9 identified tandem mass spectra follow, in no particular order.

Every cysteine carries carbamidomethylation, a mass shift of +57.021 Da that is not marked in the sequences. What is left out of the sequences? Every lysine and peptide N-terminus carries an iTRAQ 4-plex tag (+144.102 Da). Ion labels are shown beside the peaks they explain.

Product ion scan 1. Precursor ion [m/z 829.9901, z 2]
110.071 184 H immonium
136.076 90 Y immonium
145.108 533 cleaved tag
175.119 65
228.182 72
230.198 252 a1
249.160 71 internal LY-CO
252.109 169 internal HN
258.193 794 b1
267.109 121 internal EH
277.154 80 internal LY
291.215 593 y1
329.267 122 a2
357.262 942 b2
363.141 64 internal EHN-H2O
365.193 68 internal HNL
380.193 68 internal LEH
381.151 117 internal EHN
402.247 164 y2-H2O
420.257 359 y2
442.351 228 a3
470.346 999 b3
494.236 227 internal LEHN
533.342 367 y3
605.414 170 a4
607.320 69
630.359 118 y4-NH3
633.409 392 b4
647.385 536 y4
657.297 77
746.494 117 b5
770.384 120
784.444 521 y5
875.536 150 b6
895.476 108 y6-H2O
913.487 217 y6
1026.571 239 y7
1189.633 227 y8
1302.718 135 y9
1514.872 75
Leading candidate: LVLYLEHNLEK, near certain
Elemental formula: C72[13C]6H127N17[15N]2O20
Precursor mass error: +0.6 ppm
Cleavages seen: 10 of 10
Protein: Prosaposin (Psap, Q61207)
Position in protein: 448-458
Protein's organism: Mus musculus

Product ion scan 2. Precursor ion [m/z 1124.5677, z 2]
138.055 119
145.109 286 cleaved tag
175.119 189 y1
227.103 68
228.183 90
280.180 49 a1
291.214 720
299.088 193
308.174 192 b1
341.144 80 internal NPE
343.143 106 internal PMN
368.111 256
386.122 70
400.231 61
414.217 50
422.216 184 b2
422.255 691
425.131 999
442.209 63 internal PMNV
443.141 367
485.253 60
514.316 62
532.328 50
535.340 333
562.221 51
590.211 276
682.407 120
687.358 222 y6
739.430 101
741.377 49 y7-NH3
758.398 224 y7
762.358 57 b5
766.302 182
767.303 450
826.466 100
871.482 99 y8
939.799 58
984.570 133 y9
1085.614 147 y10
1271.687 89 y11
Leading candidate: YNPENNTWTLIAPMNVAR, near certain
Elemental formula: C97[13C]3H154N27[15N]O29S
Precursor mass error: -0.9 ppm
Cleavages seen: 10 of 17
Protein: Influenza virus NS1A-binding protein homolog (Ivns1abp, Q920Q8)
Position in protein: 532-549
Protein's organism: Mus musculus

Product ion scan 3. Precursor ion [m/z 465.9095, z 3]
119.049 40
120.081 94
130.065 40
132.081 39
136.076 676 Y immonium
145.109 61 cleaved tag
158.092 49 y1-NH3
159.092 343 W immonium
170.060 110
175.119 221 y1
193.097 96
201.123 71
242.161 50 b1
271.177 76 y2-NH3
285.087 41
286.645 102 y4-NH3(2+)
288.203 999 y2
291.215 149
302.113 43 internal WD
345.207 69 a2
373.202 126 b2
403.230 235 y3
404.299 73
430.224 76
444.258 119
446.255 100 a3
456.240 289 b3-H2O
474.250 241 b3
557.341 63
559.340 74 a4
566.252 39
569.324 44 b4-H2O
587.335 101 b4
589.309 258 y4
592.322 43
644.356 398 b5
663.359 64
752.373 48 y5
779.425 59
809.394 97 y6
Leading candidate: PMTLGYWDIR, near certain
Elemental formula: C62[13C]3H98N15[15N]O16S
Precursor mass error: -5.1 ppm
Cleavages seen: 9 of 9

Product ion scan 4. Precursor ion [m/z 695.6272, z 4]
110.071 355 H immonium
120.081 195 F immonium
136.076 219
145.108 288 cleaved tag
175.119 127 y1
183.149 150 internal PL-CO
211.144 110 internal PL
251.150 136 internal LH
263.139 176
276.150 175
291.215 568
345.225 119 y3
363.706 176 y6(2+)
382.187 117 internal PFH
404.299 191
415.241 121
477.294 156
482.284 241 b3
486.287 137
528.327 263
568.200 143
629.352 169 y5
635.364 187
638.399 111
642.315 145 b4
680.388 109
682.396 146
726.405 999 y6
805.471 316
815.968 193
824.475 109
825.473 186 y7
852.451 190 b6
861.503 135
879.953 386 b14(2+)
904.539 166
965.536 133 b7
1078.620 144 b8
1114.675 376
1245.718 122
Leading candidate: HISCPLLILHAEDDPVVPFHLGR, near certain
Elemental formula: C124[13C]3H199N34[15N]O33S
Precursor mass error: +1.3 ppm
Cleavages seen: 11 of 22
Protein: Lysophosphatidylserine lipase ABHD12 (Abhd12, Q99LR1)
Position in protein: 320-342
Protein's organism: Mus musculus

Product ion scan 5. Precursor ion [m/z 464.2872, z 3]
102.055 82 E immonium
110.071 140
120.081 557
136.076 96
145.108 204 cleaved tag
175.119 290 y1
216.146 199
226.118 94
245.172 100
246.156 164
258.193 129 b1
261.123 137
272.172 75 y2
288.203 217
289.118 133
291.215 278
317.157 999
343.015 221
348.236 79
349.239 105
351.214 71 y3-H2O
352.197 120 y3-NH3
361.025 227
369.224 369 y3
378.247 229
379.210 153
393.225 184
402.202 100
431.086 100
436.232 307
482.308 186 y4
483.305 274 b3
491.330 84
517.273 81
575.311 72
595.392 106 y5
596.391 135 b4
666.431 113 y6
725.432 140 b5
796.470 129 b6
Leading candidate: LPQLEALLPPR, near certain
Elemental formula: C62[13C]3H111N16[15N]O16
Precursor mass error: -4.9 ppm
Cleavages seen: 9 of 10
Protein: DnaJ homolog subfamily A member 4 (Dnaja4, Q9JMC3)
Position in protein: 340-350
Protein's organism: Mus musculus

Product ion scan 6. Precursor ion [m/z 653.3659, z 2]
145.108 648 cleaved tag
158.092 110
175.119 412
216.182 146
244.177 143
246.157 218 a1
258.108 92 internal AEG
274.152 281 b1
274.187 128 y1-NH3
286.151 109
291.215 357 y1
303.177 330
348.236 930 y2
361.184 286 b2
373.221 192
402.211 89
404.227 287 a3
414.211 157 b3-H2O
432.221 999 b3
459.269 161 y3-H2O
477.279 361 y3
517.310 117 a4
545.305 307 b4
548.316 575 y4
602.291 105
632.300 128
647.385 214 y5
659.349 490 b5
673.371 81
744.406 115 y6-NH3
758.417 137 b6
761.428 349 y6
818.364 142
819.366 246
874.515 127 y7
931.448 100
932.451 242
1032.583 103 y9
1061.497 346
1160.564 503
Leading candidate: ESAINVAEGK, near certain
Elemental formula: C50[13C]6H96N14[15N]2O19
Precursor mass error: -0.5 ppm
Cleavages seen: 9 of 9
Protein: Stomatin-like protein 2, mitochondrial (Stoml2, Q99JB2)
Position in protein: 212-221
Protein's organism: Mus musculus

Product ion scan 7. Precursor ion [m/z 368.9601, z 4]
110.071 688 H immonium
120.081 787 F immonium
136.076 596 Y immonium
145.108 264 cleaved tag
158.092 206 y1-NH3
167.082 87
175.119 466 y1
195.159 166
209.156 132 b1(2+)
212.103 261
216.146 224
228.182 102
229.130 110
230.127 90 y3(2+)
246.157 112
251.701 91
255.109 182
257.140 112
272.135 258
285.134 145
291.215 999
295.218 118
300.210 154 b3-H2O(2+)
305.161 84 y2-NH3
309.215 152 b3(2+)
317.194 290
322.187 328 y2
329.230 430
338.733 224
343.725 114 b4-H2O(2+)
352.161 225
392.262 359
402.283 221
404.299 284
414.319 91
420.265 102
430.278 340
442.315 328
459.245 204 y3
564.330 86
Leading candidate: KLSSYFHFR, very likely
Elemental formula: C65[13C]6H105N17[15N]2O15
Precursor mass error: -4.5 ppm
Cleavages seen: 5 of 8
Protein: Radial spoke head protein 9 homolog (Rsph9, Q9D9V4)
Position in protein: 183-191
Protein's organism: Mus musculus

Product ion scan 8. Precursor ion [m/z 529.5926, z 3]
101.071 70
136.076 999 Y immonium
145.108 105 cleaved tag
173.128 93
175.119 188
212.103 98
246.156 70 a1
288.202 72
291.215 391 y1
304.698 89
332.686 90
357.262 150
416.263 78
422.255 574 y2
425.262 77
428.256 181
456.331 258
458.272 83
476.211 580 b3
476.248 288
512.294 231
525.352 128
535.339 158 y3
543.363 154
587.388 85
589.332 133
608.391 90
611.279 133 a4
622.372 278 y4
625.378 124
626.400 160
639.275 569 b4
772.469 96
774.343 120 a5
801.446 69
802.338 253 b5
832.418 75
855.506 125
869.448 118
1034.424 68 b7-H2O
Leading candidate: ESDYYYSLMK, near certain
Elemental formula: C67[13C]6H107N13[15N]2O22S
Precursor mass error: -1.1 ppm
Cleavages seen: 7 of 9
Protein: Dynein axonemal heavy chain 3 (Dnah3, Q8BW94)
Position in protein: 256-265
Protein's organism: Mus musculus

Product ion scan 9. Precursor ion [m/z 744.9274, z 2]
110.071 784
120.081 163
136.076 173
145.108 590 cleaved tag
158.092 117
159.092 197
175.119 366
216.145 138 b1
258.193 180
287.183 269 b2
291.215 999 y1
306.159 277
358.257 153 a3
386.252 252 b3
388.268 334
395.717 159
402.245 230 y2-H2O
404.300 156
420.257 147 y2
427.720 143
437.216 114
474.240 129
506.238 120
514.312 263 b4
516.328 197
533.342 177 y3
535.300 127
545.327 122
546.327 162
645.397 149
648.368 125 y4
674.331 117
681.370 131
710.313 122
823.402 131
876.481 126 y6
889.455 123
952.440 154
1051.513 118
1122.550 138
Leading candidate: AAVQVLDDIEK, near certain
Elemental formula: C60[13C]6H113N15[15N]2O21
Precursor mass error: -2.4 ppm
Cleavages seen: 9 of 10
Protein: Methylmalonyl-CoA mutase, mitochondrial (Mmut, P16332)
Position in protein: 729-739
Protein's organism: Mus musculus

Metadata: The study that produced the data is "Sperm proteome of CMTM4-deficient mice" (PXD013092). Sample: Mus musculus. Sample details: material: sperm; itraq mix: Cmtm4 knockout and wild type. Proteins were proteolysed with trypsin. The experiment used Q Exactive as its mass spectrometer.